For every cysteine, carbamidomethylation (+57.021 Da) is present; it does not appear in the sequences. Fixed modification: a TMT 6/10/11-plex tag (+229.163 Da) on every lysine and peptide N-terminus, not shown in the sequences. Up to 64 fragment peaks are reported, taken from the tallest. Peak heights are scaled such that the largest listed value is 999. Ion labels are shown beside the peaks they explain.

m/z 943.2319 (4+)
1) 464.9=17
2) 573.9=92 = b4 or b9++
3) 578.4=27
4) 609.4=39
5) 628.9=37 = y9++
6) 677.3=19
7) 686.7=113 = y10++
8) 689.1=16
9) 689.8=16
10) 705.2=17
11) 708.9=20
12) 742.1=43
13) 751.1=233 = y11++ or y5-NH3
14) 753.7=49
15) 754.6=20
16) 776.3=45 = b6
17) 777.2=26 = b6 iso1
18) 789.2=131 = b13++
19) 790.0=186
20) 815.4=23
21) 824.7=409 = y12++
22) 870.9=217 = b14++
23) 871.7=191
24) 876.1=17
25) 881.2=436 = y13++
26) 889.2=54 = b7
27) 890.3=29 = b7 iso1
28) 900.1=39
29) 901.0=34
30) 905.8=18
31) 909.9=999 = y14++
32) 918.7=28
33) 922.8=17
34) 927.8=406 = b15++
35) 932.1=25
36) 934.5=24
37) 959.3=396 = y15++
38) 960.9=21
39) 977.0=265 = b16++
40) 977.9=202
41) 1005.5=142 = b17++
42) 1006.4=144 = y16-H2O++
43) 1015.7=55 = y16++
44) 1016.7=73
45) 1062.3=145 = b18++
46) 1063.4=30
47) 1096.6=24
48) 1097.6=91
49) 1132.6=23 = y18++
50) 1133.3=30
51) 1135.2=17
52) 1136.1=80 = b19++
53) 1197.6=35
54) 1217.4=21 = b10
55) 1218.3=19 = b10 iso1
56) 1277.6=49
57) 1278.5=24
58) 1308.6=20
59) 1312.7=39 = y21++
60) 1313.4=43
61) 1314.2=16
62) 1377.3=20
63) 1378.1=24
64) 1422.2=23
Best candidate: SSAVMALQEACEAYLVGLFEDTNLCAIHAK
Confidence: near certain, 99%
Modified residues: only the fixed ones
Molecular formula: C159[13C]8H267N39[15N]2O51S3
Backbone bonds with an ion: 14 of 29

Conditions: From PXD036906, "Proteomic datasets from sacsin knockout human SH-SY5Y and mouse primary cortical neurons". Organism of origin: Mus musculus. Protein digestion was performed with trypsin. Precursor fragmentation: CID. Fragments were measured at unit resolution, so match them within 0.5 m/z.